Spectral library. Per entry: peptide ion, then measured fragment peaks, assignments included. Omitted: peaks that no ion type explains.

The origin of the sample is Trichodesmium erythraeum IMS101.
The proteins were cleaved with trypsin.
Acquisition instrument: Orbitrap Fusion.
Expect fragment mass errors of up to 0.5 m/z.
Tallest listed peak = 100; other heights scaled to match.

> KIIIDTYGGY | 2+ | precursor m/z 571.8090
136.1=100(Y immonium) 182.1=69(y1) 239.1=43(y2) 355.3=23(b3) 684.4=18(b6) 440.2=17(a4) 583.3=14(b5) 296.1=14(y3) 468.2=11(b4) 338.2=11(b3-NH3)
459.1=10(y4) 666.4=9(b6-H2O) 214.2=9(a2)
Confidence in the match: near certain, 99%

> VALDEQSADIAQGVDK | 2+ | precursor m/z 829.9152
262.1=100(y2) 617.3=84(y6) 418.2=77(y4) 1003.4=70(y10) 730.4=53(y7) 546.3=49(y5) 845.4=46(y8) 171.1=45(b2) 916.4=44(y9) 1004.5=40(y10 13C)
529.3=36(y5-NH3) 1375.5=33(y13) 245.0=32(y2-NH3) 143.0=31(a2) 1376.6=29(y13 13C) 528.2=29(b5) 618.2=28(y6 13C) 731.4=28(y7 13C) 344.1=27(y3-NH3) 1131.5=26(y11)
129.1=25(y1-H2O) 147.1=24(y1) 1260.5=23(y12) 846.4=22(y8 13C) 1261.5=21(y12 13C) 1132.5=16(y11 13C) 244.1=15(y2-H2O) 284.2=15(b3)
Confidence in the match: near certain, 99%

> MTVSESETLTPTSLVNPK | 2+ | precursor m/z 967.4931
855.5=100(y8) 956.4=45(y9) 358.1=42(y3) 856.5=37(y8 13C) 215.1=34(b2-H2O) 244.2=33(y2) 1170.6=28(y11) 1171.6=25(y11 13C) 1386.7=23(y13) 314.1=21(b3-H2O)
457.2=20(y4) 205.1=20(a2) 1069.6=18(y10) 233.1=17(b2) 635.2=17(b6) 226.1=16(y2-H2O) 657.3=16(y6) 957.5=14(y9 13C) 401.2=13(b4-H2O)
Confidence in the match: near certain, 99%